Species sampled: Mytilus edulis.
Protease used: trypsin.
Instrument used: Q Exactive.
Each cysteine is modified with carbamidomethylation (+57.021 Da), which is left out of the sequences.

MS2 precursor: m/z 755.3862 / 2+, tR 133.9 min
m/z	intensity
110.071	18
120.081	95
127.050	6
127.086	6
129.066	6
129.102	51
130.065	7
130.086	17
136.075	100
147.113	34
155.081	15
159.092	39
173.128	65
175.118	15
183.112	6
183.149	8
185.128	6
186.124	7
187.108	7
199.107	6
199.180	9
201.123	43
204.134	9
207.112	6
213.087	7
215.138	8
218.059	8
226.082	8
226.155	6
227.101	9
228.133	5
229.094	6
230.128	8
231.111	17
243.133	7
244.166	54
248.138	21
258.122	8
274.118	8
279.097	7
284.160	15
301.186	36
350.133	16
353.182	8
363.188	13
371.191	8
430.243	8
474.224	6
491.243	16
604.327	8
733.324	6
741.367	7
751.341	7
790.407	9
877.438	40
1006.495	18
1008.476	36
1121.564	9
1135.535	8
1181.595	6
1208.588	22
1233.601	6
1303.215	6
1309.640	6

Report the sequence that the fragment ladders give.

The precursor at m/z 755.3862 with charge 2+ has a neutral mass of 1508.758 Da.

Starting from water plus a proton (19.018), the y series reads from the C-terminus:
y1 147.113: +128.095 = K
y3 363.188: +216.075 = tentatively D + T, or E + S, order unknown
y4 491.243: +128.055 = Q
y5 604.327: +113.084 = L/I
y6 790.407: +186.080 = W
y7 877.438: +87.031 = S
y8 1008.476: +131.038 = M
y9 1121.564: +113.088 = L/I
y10 1208.588: +87.024 = S
y11 1309.640: +101.052 = T
From the final y ion to the full peptide (MH+): 200.13 = tentatively L/I + S, or T + V, order unknown

The steps fix [200.13]TSLMSWLQ[216.075]K, where a mass stands for residues that they leave open. L is written for L/I.

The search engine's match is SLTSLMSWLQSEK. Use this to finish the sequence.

The gap of 200.13 is SL, calculated 200.116.
The gap of 216.075 is SE, calculated 216.075.
The peptide's calculated mass is 1508.754 Da.

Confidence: almost certain
Peak labels: 129.10 -> y_1-H2O, 130.09 -> y_1-NH3, 147.11 -> y_1, 159.09 -> W immonium, 173.13 -> a_2, 183.11 -> b_2-H2O, 201.12 -> b_2, 284.16 -> b_3-H2O, 363.19 -> y_3, 371.19 -> b_4-H2O, 491.24 -> y_4, 604.33 -> y_5, 790.41 -> y_6, 877.44 -> y_7, 1008.48 -> y_8, 1121.56 -> y_9, 1208.59 -> y_10, 1309.64 -> y_11